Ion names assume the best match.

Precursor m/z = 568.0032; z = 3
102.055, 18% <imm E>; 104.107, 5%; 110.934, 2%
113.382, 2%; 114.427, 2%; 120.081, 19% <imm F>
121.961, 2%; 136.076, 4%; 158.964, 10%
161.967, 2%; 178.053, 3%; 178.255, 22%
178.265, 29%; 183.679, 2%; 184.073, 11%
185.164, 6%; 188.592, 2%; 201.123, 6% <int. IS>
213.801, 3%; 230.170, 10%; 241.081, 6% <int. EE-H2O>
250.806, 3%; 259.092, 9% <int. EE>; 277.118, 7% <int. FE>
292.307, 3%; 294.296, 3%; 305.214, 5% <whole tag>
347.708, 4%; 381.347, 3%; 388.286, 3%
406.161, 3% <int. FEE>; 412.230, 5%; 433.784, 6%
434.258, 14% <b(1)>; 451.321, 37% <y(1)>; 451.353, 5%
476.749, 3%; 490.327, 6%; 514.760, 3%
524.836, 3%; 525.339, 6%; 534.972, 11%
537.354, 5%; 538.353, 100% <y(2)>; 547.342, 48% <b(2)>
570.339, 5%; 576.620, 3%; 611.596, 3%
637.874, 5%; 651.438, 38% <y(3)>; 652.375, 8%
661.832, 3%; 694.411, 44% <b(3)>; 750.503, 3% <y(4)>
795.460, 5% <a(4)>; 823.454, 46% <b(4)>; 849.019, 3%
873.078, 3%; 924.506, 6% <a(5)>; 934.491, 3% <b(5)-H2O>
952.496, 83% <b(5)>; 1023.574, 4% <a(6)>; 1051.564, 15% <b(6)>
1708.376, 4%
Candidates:
1. [TMTpro]-ELFEEVISK[TMTpro] [0.99]
PTMs: a TMTpro tag on the N-terminus and a TMTpro tag on K9
Theoretical neutral mass: 1700.9846 Da
Precursor mass error: +1.9 ppm
Intensity explained: 70%
Bond coverage: 8 of 8
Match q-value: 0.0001
Residues the ladder does not order: none

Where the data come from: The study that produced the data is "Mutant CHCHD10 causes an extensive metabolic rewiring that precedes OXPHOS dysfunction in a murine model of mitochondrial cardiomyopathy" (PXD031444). Organism: Mus musculus. Sample conditions: material: heart. Protein digestion was performed with trypsin. The fragmentation method was HCD, and the measurements were made on Orbitrap Fusion Lumos.